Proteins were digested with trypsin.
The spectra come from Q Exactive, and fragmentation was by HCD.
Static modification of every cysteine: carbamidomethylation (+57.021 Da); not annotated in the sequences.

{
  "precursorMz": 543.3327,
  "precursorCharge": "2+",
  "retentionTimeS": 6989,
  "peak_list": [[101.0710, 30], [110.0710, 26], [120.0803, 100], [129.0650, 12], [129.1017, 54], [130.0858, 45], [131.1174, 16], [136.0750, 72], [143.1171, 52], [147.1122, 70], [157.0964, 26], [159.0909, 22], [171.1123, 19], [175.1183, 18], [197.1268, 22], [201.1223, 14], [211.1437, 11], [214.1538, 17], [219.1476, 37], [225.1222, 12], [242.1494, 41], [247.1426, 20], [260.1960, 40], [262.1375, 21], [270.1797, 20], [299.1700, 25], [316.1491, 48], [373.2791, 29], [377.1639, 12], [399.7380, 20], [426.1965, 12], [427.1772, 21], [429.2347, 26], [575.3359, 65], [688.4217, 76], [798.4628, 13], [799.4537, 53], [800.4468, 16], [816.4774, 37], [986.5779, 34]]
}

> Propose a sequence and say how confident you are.
VGIQISDLLK
Confidence in the match: 99%
Close rivals: none

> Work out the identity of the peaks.
101.0710 -> imm(Q), 129.1017 -> a2, 130.0858 -> y1-NH3, 143.1171 -> internal-GI-CO, 147.1122 -> y1, 157.0964 -> b2, 171.1123 -> internal-GI, 201.1223 -> internal-IS, 214.1538 -> internal-IQ-CO, 242.1494 -> internal-IQ, 260.1960 -> y2, 270.1797 -> b3, 299.1700 -> internal-GIQ, 316.1491 -> internal-ISD, 373.2791 -> y3, 399.7380 -> y7-H2O^2+, 429.2347 -> internal-ISDL, 575.3359 -> y5, 688.4217 -> y6, 798.4628 -> y7-H2O, 799.4537 -> y7-NH3, 816.4774 -> y7, 986.5779 -> y9

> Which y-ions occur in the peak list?
y1, y2, y3, y5, y6, y7 and y9.

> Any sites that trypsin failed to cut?
Zero missed sites.

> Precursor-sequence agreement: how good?
Calculation gives m/z 543.3319, hence an error of +1.5 ppm.